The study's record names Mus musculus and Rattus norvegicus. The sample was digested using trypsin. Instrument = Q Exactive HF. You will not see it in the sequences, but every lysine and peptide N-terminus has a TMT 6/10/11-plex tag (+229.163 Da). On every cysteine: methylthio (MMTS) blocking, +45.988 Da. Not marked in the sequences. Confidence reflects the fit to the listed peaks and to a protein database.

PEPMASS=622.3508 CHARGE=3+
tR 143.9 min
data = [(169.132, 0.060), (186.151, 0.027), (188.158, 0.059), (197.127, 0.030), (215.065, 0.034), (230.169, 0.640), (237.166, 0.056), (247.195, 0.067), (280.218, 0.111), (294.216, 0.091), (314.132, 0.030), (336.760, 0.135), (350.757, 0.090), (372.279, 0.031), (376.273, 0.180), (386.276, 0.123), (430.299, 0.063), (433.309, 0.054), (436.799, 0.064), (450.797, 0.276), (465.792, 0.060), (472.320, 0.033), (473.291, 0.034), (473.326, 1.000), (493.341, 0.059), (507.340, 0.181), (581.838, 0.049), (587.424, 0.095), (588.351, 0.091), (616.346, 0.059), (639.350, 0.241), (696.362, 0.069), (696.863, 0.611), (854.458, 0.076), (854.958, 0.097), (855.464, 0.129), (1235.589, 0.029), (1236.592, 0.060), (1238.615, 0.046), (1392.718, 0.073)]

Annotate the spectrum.
mz,ion
230.169,intact tag
237.166,y2++
294.216,b1++
350.757,b2++
376.273,y1
386.276,b3++
450.797,b4++
473.326,y2
507.340,b5++
581.838,b6++
587.424,b1
588.351,y3
616.346,prec-H2O+++
639.350,b7++
696.863,b8++
1392.718,b8

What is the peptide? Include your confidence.
1. KIAELCDDPK (high, 99%)

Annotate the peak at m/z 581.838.
m/z 581.838 represents b6++, namely the first 6 residues (KIAELC), charge 2+.

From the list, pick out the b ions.
b1, b2, b3, b4, b5, b6, b7 and b8.

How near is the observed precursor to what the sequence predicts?
m/z (calc) = 622.3542; error = -5.4 ppm.

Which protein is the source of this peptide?
Vinculin (Vcl, Q64727, Mus musculus), residues 417 to 426 (shared; other genes: 1).